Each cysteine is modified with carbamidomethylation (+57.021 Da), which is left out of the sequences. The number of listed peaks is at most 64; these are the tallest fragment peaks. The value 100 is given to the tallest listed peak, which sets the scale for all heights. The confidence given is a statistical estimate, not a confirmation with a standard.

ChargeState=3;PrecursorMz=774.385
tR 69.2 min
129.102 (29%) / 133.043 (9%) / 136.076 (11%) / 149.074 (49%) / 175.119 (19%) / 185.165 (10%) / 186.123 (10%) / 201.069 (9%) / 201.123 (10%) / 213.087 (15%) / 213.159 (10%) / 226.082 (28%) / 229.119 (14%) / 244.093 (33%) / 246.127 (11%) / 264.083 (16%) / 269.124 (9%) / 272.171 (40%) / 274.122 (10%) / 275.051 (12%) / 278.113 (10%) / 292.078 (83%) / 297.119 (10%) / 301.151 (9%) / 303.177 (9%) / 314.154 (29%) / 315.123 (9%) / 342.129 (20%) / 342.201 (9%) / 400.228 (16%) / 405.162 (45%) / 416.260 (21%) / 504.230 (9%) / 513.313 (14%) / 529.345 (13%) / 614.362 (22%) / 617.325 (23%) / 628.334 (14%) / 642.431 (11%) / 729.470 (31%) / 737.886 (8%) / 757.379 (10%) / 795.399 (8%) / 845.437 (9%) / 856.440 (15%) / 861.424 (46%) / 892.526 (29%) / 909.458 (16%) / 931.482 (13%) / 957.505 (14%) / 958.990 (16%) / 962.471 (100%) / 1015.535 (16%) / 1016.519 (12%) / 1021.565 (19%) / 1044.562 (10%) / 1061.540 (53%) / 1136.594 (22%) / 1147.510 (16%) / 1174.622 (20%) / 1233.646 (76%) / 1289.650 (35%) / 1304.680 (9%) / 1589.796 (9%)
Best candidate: MCLVEVDGKDIVTSCTLQPR [probable]
Calculated monoisotopic mass: 2320.1225 Da | Intensity explained: 53% | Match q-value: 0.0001
Annotation: 962.47 is y8, 292.08 is b2, 1061.54 is y9, 861.42 is y7, 405.16 is b3, 272.17 is y2, 1289.65 is y11, 614.36 is y5, 1174.62 is y10, 175.12 is y1, 958.99 is y17 2+, 909.46 is y16 2+, 1015.54 is y18 2+, 264.08 is a2, 400.23 is y3, 1147.51 is b10, 229.12 is int VE, 513.31 is y4, 246.13 is int CL-CO, 274.12 is int CL, 201.12 is int VT, 185.17 is int LV-CO, 186.12 is int GK, 213.16 is int LV, 301.15 is int DGK, 1589.80 is y14, 504.23 is b4, 133.04 is Imm-C(cam), 342.20 is int LVE, 737.89 is y13 2+, 795.40 is y14 2+

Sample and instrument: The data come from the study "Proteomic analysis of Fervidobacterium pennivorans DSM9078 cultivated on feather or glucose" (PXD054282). The material is from Fervidobacterium pennivorans DSM 9078. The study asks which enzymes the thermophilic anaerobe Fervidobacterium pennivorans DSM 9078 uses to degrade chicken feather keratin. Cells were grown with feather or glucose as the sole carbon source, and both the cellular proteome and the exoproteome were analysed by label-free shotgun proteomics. Enzyme used for proteolysis: trypsin. The data come from Orbitrap Exploris 480.